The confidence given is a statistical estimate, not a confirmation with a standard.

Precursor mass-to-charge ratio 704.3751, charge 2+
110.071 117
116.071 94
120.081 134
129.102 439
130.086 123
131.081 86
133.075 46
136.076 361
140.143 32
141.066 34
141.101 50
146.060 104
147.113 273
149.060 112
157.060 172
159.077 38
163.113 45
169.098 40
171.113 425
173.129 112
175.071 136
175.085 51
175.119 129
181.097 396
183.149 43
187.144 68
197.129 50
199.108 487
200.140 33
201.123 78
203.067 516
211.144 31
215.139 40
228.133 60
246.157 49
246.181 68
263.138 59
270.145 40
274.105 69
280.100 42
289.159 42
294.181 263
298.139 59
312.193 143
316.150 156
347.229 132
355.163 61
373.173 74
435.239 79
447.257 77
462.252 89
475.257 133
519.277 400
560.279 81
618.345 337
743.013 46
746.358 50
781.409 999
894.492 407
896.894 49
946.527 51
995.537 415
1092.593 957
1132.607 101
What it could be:
- SDLPTIYVGDTVK 0.99
Mods: none; Mass error: +4.5 ppm; Backbone bonds with an ion: 11 of 12; Protein match: Large ribosomal subunit protein bL19 (rplS, Q31K48); Location: 17-29; Species: Synechococcus elongatus
Fragment matches: {"y(1)-H2O": 129.10, "y(1)-NH3": 130.09, "Y immonium": 136.08, "y(1)": 147.11, "PT-CO internal": 171.11, "TV-CO internal": 173.13, "a(2)": 175.07, "PT-H2O internal": 181.10, "LP-CO internal": 183.15, "TI-CO internal": 187.14, "TI-H2O internal": 197.13, "PT internal": 199.11, "TV internal": 201.12, "b(2)": 203.07, "LP internal": 211.14, "TI internal": 215.14, "y(2)": 246.18, "YV internal": 263.14, "GDT internal": 274.11, "LPT-H2O internal": 294.18, "b(3)-H2O": 298.14, "LPT internal": 312.19, "b(3)": 316.15, "y(3)": 347.23, "VGDT internal": 373.17, "y(4)": 462.25, "PTIY internal": 475.26, "y(5)": 519.28, "y(6)": 618.35, "y(7)": 781.41, "y(8)": 894.49, "y(9)": 995.54, "y(10)": 1092.59}

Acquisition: The origin of the sample is Synechococcus elongatus PCC 7942 = FACHB-805. The study looks for two-component signaling proteins in Synechococcus elongatus PCC 7942 that may sense sugar or energy status, using a strain engineered to export sucrose (CscB-SPS). Proximity labeling with APEX2 fused to RpaA, CikB, ManS or NblS mapped the protein interactors of each factor against the parent strain without the fusion. The runs here are combined search outputs for each bait-versus-control comparison. The sample: strain: PCC 7942; material: cells; genotype: sucrose export strain (CscB-SPS); extract: streptavidin-enriched biotinylated proteins; comparison: CikB-APEX2 bait versus parent strain without fusion. Digestion enzyme: trypsin. Instrument = Q Exactive. Processing: isotope clusters collapsed and converted to charge 1; other peaks left as measured.